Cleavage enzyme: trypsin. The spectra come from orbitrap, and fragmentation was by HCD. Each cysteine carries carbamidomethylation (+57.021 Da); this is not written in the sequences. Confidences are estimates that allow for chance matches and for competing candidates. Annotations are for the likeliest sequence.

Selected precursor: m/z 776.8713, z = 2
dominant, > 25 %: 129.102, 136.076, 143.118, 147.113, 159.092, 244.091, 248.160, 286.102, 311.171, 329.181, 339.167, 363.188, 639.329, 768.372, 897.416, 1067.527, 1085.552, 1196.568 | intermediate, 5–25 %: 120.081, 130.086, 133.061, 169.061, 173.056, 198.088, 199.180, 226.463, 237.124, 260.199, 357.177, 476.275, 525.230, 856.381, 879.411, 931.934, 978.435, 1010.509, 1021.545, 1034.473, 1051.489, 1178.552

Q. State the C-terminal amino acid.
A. Lysine (K).

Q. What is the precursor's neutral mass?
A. The m/z less the proton mass (1.00728), all multiplied by 2, is 1551.728 Da.

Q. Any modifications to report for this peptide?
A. No, none.

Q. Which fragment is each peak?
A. 147.11 y1 +K, 248.16 y2 +T, 363.19 y3 +D, 476.28 y4 +L, 639.33 y5 +Y, 768.37 y6 +E, 897.42 y7 +E, 1010.51 y8 +I, 1067.53 y9 +G, 1196.57 y10 +E, 244.09 b3 +EGG, 357.18 b4 +I, 129.10 y1-H2O, 130.09 y1-NH3, 879.41 y7-H2O, 1178.55 y10-H2O, 169.06 b2-H2O, 339.17 b4-H2O, 525.23 b6-H2O, 329.18 a4, 136.08 imm Y

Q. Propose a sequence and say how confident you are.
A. EGGIEGIEEYLDTK
Confidence in the match: very high, 99%

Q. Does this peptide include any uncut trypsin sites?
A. No missed sites.

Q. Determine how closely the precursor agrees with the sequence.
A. A theoretical m/z of 776.8725 puts the error at -1.5 ppm.

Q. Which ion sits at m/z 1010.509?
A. It is y8 at m/z 1010.509: the last 8 residues (IEEYLDTK), charge 1+.